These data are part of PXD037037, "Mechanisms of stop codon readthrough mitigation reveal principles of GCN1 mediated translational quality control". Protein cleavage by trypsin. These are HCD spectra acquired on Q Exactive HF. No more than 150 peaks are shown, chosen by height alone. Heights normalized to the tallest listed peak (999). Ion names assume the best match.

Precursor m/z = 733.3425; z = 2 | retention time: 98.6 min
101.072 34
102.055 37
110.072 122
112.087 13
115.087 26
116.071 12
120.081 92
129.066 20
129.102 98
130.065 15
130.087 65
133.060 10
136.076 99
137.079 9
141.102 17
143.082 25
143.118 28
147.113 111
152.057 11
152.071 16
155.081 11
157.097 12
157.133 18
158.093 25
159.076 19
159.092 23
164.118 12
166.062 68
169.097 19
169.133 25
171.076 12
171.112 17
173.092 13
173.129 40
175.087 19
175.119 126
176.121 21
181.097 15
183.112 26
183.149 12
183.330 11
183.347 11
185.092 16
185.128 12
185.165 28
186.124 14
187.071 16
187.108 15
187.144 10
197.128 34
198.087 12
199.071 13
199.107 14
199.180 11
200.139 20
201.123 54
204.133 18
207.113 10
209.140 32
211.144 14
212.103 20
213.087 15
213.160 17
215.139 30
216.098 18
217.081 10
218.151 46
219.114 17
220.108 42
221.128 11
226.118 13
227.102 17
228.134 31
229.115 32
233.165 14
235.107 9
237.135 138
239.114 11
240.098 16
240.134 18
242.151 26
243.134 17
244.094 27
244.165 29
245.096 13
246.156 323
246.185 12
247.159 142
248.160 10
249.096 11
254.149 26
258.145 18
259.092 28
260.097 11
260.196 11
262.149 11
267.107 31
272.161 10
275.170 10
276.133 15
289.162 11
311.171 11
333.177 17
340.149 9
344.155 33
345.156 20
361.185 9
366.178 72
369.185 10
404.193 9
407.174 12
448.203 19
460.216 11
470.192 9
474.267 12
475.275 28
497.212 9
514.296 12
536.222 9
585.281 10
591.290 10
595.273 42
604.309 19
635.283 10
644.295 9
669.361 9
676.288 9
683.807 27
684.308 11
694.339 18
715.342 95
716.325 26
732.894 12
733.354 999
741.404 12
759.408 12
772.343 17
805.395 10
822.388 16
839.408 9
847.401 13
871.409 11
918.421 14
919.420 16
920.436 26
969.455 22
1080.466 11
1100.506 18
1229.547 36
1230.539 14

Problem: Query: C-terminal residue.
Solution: Residue: lysine (K).

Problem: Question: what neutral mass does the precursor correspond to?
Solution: That works out to 1464.670 Da: (m/z − 1.00728) × 2.

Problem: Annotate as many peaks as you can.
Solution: b_2 = 237.135; Imm-H = 110.072; y_1 = 147.113; y_1-H2O = 129.102; Imm-F = 120.081; b_3 = 366.178; y_1-NH3 = 130.087; y_2-NH3 = 201.123; y_2 = 218.151; y_5 = 595.273; Imm-E = 102.055; y_10 = 1229.547; Imm-Q = 101.072; a_2 = 209.140; y_11++ = 683.807; y_8 = 969.455; y_2-H2O = 200.139; y_4 = 448.203; y_9 = 1100.506; y_6 = 694.339; y_3 = 333.177; b_6 = 772.343; y_7 = 822.388; int MFQ = 407.174; y_11++ isotope = 684.308; b_7 = 871.409; b_4 = 497.212

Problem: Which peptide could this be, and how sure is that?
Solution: VHEMFQVFDDAK
Certainty: near certain

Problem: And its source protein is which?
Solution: ABC transporter domain-containing protein (pmp-4, O45730, Caenorhabditis elegans), residues 418 to 429.

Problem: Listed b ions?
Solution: b2, b3, b4, b6 and b7.